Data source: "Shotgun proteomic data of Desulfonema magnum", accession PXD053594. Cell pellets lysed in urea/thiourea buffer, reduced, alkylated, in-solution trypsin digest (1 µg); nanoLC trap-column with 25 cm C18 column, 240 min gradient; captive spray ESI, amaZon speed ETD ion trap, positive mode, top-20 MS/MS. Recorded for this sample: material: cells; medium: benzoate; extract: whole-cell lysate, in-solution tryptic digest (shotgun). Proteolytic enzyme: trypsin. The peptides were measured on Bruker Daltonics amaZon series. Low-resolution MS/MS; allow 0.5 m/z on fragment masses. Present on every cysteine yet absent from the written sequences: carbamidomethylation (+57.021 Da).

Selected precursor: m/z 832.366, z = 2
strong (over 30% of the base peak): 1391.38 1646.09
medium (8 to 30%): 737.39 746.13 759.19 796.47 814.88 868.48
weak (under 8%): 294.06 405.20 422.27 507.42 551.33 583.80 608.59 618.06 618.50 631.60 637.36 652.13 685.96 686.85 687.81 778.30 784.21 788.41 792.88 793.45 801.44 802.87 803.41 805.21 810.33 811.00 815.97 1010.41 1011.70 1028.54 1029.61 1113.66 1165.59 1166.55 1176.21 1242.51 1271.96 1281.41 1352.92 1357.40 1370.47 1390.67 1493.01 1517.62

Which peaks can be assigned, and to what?
| m/z | ion |
|---|---|
| 422.27 | y3+ +QFK |
| 551.33 | y4+ +E |
| 868.48 | y7+ +PGY |
| 1028.54 | y8+ +C |
| 1165.59 | y9+ +H |
| 1390.67 | y11+ +PQ |
| 746.13 | y12++ +T |
| 796.47 | b7+ |
| 1113.66 | b10+ +PGY |
| 1242.51 | b11+ +E |
| 1517.62 | b13+ +QF |
| 759.19 | b13++ |
| 405.20 | y3-NH3+ |
| 1010.41 | y8-H2O+ |
| 737.39 | y12-H2O++ |
| 618.50 | b6-H2O+ |
| 778.30 | b7-H2O+ |
| 1166.55 | y9+ iso1 |

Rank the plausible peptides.
#1 ATTPQHCPGYEQFK 99%

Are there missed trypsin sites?
No site was missed.

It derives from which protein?
Phosphohydrolase (dnm_085580, A0A975BWB5), residues 2 to 15.